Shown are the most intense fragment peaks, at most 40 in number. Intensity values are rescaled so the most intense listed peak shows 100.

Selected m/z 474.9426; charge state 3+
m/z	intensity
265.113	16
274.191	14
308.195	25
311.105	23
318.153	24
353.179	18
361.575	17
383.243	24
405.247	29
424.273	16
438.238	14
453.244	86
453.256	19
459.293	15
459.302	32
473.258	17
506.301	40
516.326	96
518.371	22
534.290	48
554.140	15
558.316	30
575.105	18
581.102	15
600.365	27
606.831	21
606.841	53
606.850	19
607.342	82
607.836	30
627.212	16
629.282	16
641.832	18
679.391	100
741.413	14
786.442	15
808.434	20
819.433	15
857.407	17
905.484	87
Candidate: PLPPLPEYGGKVR
Certainty: secure
Other possibilities: -
Formula: C67H107N17O17
Theoretical neutral mass: 1421.8031 Da
Share of listed intensity explained: 51%
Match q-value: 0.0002
Organism: Mus musculus
Measured neutral mass: 1421.806 Da
Order taken from the database: P1-L2, G10-K11, V12-R13
Fragment ions: y2+ +VR 274.191; y4+ +GK 459.302; y5+ +G 516.326; y6+ +Y 679.391; y7+ +E 808.434; y8+ +P 905.484; y8++ 453.244; y10++ +PL 558.316; y11++ +P 606.841; b3+ +PLP 308.195; b4+ +P 405.247; PPLPE internal 534.290

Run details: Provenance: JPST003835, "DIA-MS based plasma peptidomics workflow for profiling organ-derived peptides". The specimen is from Mus musculus. Note that the peptides were measured with no protease digestion. The data come from timsTOF HT.